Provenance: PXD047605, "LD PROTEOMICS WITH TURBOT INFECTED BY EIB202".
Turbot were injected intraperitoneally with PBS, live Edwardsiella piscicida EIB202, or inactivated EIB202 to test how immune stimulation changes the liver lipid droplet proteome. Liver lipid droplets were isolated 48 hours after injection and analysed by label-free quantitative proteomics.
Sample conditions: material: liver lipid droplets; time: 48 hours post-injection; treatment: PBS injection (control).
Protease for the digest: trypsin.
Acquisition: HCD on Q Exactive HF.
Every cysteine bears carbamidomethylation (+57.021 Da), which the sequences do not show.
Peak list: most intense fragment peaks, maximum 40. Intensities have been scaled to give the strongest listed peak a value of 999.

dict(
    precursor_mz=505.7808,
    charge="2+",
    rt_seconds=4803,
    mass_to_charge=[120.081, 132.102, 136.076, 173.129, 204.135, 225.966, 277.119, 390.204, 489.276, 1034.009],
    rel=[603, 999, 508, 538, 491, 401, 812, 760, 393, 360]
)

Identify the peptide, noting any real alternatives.
FEIVYNLL
Conf.: confident, 99%
Also possible: n/a

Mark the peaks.
m/z 120.081: Imm-F
m/z 132.102: y1
m/z 136.076: Imm-Y
m/z 277.119: b2
m/z 390.204: b3
m/z 489.276: b4

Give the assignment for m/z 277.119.
m/z 277.119: b2, the first 2 residues (FE), charge 1+.